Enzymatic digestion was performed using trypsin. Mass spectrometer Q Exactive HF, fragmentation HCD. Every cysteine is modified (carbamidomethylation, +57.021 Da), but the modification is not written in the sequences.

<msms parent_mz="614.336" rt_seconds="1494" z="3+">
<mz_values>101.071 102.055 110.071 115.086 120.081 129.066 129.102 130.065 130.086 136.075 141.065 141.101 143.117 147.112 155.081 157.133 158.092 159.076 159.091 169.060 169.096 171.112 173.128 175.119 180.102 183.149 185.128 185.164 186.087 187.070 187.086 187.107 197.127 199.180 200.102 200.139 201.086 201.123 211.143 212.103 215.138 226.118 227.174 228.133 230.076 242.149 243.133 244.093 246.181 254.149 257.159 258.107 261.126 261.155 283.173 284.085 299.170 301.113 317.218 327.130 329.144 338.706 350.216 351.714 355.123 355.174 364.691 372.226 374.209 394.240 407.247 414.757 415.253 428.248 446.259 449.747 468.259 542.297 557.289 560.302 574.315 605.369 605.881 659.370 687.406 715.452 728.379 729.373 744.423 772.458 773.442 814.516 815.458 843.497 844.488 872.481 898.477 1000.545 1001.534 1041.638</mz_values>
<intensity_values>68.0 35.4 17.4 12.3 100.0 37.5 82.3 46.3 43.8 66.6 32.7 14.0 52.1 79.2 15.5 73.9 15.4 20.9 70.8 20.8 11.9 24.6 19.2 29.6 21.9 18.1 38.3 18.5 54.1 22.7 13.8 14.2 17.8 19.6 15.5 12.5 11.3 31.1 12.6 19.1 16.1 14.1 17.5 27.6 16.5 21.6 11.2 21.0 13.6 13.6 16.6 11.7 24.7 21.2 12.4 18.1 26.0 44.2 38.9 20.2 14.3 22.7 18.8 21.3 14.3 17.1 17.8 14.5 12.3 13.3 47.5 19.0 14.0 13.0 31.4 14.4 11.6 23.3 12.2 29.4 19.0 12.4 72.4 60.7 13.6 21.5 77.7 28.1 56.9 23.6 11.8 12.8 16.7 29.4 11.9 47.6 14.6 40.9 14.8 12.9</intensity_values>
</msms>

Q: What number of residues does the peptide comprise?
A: The peptide has 18 residues.

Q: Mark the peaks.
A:
  129.102 y1-H2O
  147.112 y1
  728.379 b6
  159.091 Imm-W
  101.071 Imm-Q
  744.423 y7
  186.087 internal GAG
  872.481 y9
  130.086 y1-NH3
  1000.545 y11
  317.218 y3
  102.055 Imm-E
  446.259 y4
  299.170 internal GLQ
  261.126 b2
  542.297 b5
  242.149 internal LGA
  574.315 y5
  197.127 b2-CH4SO
  355.174 internal PAW
  815.458 y8
  200.102 internal AGA
  898.477 b8
  329.144 internal QEA
  687.406 y6
  246.181 y2
  428.248 y4-H2O
  374.209 b3
  557.289 y5-NH3
  468.259 internal LPAW

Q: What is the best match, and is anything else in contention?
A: LM[Oxidation]LPAWLGAGAGLQEAVK (0.99)

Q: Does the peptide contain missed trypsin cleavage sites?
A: None present.

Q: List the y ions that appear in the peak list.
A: y1, y2, y3, y4, y5, y6, y7, y8, y9 and y11.